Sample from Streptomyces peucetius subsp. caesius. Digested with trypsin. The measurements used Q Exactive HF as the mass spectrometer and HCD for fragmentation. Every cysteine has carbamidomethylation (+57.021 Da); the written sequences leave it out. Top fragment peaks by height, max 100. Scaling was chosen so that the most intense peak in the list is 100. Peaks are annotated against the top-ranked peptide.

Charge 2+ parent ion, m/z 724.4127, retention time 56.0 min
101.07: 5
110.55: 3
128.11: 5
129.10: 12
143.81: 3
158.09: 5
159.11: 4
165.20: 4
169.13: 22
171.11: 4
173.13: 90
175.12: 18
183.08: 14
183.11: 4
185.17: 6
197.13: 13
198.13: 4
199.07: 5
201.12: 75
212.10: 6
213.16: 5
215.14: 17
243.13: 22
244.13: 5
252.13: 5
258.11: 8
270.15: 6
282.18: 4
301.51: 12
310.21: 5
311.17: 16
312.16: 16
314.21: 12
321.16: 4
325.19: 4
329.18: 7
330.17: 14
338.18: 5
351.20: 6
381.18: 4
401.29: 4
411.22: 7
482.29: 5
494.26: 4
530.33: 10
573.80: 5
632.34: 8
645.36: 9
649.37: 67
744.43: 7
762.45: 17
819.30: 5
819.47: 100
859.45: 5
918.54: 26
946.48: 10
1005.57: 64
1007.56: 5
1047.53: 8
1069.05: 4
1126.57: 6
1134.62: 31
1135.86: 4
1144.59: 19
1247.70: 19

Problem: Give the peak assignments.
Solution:
m/z 175.12: y1 +R
m/z 338.18: y2 +Y
m/z 649.37: y5 +PLT
m/z 762.45: y6 +L
m/z 819.47: y7 +G
m/z 918.54: y8 +V
m/z 1005.57: y9 +S
m/z 1134.62: y10 +E
m/z 1247.70: y11 +L
m/z 201.12: b2 +TV
m/z 314.21: b3 +L
m/z 158.09: y1-NH3
m/z 321.16: y2-NH3
m/z 632.34: y5-NH3
m/z 183.11: b2-H2O
m/z 173.13: a2
m/z 171.11: internal-GL
m/z 185.17: internal-VL-CO
m/z 197.13: internal-LT-H2O
m/z 213.16: internal-VL
m/z 215.14: internal-LT
m/z 243.13: internal-LE
m/z 244.13: internal-SVG
m/z 312.16: internal-LES-H2O
m/z 330.17: internal-LES
m/z 198.13: internal-LT-H2O M+1

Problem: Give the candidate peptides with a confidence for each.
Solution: TVLESVGLPLTYR
Match confidence: 99%
Close rivals: none close
Further peaks fit a co-eluting peptide: EAGVPVLNSSAPTSDVDELIR [z=3] - b3 258.11, y4 530.33, y5 645.36, y6 744.43, y7 859.45, y9 1047.53, y10 1144.59